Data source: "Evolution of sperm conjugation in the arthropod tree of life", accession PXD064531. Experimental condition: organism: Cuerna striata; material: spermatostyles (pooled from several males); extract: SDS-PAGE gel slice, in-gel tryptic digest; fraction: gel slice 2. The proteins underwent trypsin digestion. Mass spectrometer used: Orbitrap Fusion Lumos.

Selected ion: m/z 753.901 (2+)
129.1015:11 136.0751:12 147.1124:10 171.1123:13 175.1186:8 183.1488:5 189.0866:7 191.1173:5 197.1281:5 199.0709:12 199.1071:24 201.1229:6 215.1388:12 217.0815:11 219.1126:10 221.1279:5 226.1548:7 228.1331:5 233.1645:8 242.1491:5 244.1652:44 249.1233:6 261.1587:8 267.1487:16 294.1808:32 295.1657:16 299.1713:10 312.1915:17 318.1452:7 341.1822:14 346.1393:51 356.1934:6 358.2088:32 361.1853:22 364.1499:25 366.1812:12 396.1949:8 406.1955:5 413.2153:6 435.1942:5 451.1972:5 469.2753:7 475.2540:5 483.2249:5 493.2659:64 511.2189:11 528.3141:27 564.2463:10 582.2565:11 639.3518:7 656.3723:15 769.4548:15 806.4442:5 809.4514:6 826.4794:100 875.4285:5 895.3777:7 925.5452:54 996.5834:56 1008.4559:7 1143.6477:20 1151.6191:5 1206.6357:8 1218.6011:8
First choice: DTFFAVGLQGLNPK
Assignment confidence: 99%
Calculated mass: 1505.7878 Da; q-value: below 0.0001; Protein match: Presequence protease, mitochondrial (g.27585, A0A1B6GPN1); Location: 396-409; Neutral mass: 1505.787 Da; Residues whose order the peaks leave open: D1-T2, G10-L11
Fragment matches:
- y8, 826.4794
- y10, 996.5834
- y9, 925.5452
- b3-18, 346.1393
- y2, 244.1652
- y3, 358.2088
- y5, 528.3141
- b3, 364.1499
- y11, 1143.6477
- y6, 656.3723
- y7, 769.4548
- y3-17, 341.1822
- internal-AV, 171.1123
- b2-18, 199.0709
- internal-FFA, 366.1812
- b2, 217.0815
- b4, 511.2189
- y1-18, 129.1015
- b5, 582.2565
- b5-18, 564.2463
- internal-GLQ, 299.1713
- y1, 147.1124
- internal-FA, 219.1126
- y6-17, 639.3518
- a2, 189.0866
- y2-18, 226.1548
- y8-17, 809.4514
- internal-GLQG, 356.1934
- internal-QGLN, 413.2153
- internal-TF, 249.1233
- internal-FA-28, 191.1173
- a4, 483.2249
- internal-LN, 228.1331
- internal-LQ, 242.1491
- internal-TF-28, 221.1279